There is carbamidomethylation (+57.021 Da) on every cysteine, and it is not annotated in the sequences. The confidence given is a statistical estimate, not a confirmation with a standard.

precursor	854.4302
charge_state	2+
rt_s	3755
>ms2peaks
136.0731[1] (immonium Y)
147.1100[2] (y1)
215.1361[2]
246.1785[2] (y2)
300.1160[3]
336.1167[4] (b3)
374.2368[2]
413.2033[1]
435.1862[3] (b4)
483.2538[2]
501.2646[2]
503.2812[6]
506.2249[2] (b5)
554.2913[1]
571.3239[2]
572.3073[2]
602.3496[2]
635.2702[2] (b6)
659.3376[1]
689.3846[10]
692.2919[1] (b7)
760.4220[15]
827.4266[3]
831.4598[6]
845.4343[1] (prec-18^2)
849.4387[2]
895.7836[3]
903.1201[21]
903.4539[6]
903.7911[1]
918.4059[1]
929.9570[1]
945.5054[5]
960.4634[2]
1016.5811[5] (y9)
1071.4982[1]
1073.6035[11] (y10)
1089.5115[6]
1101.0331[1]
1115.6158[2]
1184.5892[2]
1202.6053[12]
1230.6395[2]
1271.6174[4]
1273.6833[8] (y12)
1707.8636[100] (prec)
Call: DGYVAEGPGENIFIVK
Match probability: 90%
Mods: none
Calculated monoisotopic mass: 1706.8516 Da
Precursor mass error: -3.3 ppm
Backbone bonds with an ion: 7 of 15
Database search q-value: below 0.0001
Species: Cuniculiplasma divulgatum
Observed mass: 1706.846 Da
Stretches of unproven order: D1-Y3, P8-I14

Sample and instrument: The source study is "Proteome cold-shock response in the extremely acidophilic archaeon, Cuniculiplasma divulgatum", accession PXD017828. This one is from Cuniculiplasma divulgatum. Cells bead-beaten in ammonium bicarbonate with protease inhibitors; RapiGest denaturation, DTT/iodoacetamide, overnight trypsin digestion; glycophosphorylase B standard spiked; nanoACQUITY UPLC with SYNAPT G2-Si label-free quantification. Protein cleavage by trypsin.